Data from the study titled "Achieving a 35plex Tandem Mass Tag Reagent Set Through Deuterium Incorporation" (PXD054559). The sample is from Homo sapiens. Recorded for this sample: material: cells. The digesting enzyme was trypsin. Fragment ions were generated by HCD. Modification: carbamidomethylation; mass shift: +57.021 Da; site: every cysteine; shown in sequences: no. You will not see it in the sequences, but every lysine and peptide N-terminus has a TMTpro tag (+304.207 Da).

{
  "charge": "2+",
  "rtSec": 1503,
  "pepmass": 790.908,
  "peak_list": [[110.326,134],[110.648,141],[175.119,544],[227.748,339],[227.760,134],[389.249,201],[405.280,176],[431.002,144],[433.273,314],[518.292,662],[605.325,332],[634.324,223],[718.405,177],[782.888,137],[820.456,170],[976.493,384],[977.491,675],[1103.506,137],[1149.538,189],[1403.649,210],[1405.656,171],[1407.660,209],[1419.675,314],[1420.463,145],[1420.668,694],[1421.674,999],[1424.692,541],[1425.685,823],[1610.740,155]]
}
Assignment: QGDITEDETIR (very high)
Modified residues: only the fixed ones
Molecular formula: C59[13C]7H110N16[15N]2O26
Calculated mass: 1579.8014 Da
Protein's organism: Homo sapiens
Stretches of unproven order: G2-D3, T5-D7, T9-I10
Assignments: {"175.119": "y1+", "389.249": "y3+", "405.280": "a1+", "433.273": "b1+", "518.292": "y4+", "605.325": "b3+", "718.405": "b4+", "976.493": "y8+"}